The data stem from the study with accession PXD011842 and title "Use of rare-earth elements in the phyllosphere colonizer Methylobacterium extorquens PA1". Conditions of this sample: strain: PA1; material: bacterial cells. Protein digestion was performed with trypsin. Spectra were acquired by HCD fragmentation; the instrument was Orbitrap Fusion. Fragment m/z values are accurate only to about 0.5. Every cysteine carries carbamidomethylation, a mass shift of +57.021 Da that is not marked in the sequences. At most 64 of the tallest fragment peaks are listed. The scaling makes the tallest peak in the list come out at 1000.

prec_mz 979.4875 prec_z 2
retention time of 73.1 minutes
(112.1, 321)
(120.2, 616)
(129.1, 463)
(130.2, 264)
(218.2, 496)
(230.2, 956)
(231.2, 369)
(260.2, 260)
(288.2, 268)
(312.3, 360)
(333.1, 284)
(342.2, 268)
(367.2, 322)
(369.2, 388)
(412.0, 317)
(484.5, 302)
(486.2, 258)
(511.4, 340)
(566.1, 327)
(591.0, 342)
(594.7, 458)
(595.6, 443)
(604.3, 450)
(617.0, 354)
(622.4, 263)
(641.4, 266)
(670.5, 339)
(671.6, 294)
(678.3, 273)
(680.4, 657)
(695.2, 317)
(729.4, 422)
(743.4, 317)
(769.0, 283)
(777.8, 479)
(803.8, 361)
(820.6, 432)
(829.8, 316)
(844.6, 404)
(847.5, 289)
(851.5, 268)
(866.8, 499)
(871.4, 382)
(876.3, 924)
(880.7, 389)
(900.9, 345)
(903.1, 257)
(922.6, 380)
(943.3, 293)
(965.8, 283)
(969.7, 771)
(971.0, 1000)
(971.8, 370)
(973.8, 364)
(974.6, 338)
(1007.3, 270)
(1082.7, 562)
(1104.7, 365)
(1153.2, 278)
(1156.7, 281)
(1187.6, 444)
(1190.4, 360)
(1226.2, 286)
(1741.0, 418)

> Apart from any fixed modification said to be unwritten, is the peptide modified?
Nope.

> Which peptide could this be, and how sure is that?
LPEGWDRDIPVFEADAK (99%)

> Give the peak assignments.
precursor-H2O++ at 971.0, y8+ at 876.3, b8+ at 969.7, y6+ at 680.4, immonium F at 120.2, b9+ at 1082.7, y2+ at 218.2, b15+ at 1741.0, y10+ at 1104.7, a3+ at 312.3, y3+ at 333.1, b13-H2O++ at 769.0